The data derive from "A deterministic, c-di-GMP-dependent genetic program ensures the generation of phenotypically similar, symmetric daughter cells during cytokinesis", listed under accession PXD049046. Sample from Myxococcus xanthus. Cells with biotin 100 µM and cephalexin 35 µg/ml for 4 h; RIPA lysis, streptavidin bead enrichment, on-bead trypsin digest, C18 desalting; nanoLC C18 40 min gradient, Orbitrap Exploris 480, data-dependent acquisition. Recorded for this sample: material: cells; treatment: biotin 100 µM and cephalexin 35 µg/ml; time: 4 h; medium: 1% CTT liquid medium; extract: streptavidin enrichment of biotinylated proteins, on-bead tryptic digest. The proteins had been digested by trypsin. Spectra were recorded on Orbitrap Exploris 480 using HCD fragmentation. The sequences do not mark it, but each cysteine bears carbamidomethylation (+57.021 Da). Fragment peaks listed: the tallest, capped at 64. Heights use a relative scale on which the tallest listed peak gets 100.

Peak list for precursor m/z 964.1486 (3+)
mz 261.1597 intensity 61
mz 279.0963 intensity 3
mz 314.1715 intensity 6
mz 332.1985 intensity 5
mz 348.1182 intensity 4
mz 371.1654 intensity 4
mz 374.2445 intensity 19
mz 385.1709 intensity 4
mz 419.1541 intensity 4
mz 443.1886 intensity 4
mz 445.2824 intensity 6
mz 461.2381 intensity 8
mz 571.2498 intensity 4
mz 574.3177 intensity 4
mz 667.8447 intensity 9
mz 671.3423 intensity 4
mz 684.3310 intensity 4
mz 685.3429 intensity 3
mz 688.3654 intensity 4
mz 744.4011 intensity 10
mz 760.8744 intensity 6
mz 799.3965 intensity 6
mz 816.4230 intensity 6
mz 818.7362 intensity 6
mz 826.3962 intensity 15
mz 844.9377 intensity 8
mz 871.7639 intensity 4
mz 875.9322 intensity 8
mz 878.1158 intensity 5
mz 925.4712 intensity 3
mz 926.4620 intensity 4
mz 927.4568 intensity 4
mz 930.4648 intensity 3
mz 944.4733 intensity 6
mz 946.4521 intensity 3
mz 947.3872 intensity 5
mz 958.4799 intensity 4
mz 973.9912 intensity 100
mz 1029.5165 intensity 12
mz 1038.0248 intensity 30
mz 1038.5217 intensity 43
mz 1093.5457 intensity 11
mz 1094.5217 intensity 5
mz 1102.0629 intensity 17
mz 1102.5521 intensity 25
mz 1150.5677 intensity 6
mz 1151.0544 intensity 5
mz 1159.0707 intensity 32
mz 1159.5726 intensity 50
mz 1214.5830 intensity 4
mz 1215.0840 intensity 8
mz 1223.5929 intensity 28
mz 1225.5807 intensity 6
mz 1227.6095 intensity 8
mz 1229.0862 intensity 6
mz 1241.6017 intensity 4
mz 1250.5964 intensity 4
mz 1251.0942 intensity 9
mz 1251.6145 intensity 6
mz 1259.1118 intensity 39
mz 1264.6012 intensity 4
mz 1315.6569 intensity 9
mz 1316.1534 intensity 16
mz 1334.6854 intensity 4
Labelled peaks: 261.1597 is b2, 314.1715 is int IAE, 332.1985 is int FIA, 371.1654 is int NQQ, 374.2445 is b3, 443.1886 is int AENQ, 445.2824 is b4, 461.2381 is int FIAE, 574.3177 is b5, 667.8447 is y12²⁺, 671.3423 is b6-NH3, 688.3654 is b6, 744.4011 is y7, 760.8744 is y14²⁺, 799.3965 is b7-NH3, 816.4230 is b7, 826.3962 is y15²⁺, 875.9322 is y16²⁺, 925.4712 is y17²⁺, 926.4620 is b8-H2O, 927.4568 is b8-NH3, 930.4648 is y9, 944.4733 is b8, 958.4799 is precursor-NH3³⁺, 973.9912 is y18²⁺, 1029.5165 is y19-NH3²⁺, 1038.0248 is y19²⁺, 1038.5217 is y19²⁺+i, 1093.5457 is y20-NH3²⁺, 1102.0629 is y20²⁺, 1150.5677 is y21-NH3²⁺, 1151.0544 is b21²⁺, 1159.0707 is y21²⁺, 1159.5726 is y21²⁺+i, 1214.5830 is y22-H2O²⁺, 1215.0840 is b22²⁺, 1223.5929 is y22²⁺, 1250.5964 is y23-NH3²⁺, 1251.0942 is y23-NH3²⁺+i, 1259.1118 is y23²⁺, 1315.6569 is y24²⁺, 1316.1534 is y24²⁺+i, 1334.6854 is y12
Putative peptide: LFIAENQQPVVMADTFRGEPGQSSIR (0.90)
Elemental formula: C126H200N36O40S
Calculated mass: 2889.4443 Da
Error: -7.0 ppm
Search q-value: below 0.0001
From protein: DUF2169 domain-containing protein (MXAN_2096, Q1DAJ9)
Organism: Myxococcus xanthus
Observed mass: 2889.424 Da
Order not fixed by the main ion series: L1-F2, A13-D14, T15-R17, G18-E19, P20-G21, S23-R26